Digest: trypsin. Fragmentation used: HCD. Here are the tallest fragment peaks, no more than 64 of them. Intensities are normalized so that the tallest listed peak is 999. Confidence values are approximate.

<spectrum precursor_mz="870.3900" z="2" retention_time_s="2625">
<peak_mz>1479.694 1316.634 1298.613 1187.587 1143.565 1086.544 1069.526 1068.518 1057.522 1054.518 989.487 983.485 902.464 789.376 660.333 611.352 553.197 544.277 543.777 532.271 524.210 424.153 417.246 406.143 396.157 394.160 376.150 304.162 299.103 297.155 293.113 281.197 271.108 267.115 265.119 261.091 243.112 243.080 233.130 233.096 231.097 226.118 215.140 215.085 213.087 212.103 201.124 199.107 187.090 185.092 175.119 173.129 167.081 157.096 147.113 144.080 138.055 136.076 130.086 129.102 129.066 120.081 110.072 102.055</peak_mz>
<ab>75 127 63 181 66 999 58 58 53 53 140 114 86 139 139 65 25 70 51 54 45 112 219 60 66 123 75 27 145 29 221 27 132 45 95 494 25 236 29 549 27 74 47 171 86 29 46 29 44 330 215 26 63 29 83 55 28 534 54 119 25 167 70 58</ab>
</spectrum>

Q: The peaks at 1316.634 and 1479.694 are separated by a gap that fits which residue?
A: The difference is 163.060, which corresponds to tyrosine (Y), residue mass 163.063.

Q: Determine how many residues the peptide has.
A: Residues: 14.

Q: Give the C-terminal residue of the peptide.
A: That is arginine (R).

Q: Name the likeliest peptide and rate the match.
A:
  (ac)-SMYETPSLEQDLER	secure

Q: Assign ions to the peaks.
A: 102.055 [a(1)]; 136.076 [imm(Y)]; 157.096 [int(PS-CO)]; 167.081 [int(PS-H2O)]; 173.129 [int(SL-CO)]; 175.119 [y(1)]; 185.092 [int(PS)]; 199.107 [int(TP)]; 201.124 [int(SL)]; 213.087 [int(ET-H2O)]; 231.097 [int(ET)]; 233.096 [a(2)]; 243.080 [b(2)-H2O]; 261.091 [b(2)]; 265.119 [int(YE-CO)]; 293.113 [int(YE)]; 304.162 [y(2)]; 376.150 [int(YET-H2O)]; 394.160 [int(YET)]; 396.157 [a(3)]; 406.143 [b(3)-H2O]; 417.246 [y(3)]; 424.153 [b(3)]; 532.271 [y(4)]; 543.777 [y(9)++]; 553.197 [b(4)]; 660.333 [y(5)]; 789.376 [y(6)]; 902.464 [y(7)]; 989.487 [y(8)]; 1069.526 [y(9)-NH3]; 1086.544 [y(9)]; 1187.587 [y(10)]; 1298.613 [y(11)-H2O]; 1316.634 [y(11)]; 1479.694 [y(12)]

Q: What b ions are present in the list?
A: b2, b3 and b4.

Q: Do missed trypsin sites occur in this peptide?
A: None.

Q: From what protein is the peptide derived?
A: Angiotensin-converting enzyme (ACE, P12821), residues 827 to 840.